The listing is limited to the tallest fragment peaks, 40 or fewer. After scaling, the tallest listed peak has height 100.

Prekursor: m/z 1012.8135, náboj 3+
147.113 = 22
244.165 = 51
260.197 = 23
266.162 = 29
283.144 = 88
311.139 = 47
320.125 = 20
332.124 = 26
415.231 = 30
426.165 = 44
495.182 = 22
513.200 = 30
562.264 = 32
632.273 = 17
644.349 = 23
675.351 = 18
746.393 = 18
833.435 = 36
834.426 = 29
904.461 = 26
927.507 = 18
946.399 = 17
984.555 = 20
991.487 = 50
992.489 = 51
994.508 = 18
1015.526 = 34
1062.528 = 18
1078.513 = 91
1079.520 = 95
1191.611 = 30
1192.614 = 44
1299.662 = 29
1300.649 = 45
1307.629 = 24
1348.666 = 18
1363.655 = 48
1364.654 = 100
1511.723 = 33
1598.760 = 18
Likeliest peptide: unknown

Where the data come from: The sample was sourced from Rattus norvegicus. Sample details: strain: Sprague-Dawley; material: liver; treatment: disulfiram; dose: 100 mg/kg body weight; medium: standard diet; time: 12 weeks. Protease for the digest: trypsin. Instrument: Q Exactive; fragmentation: HCD.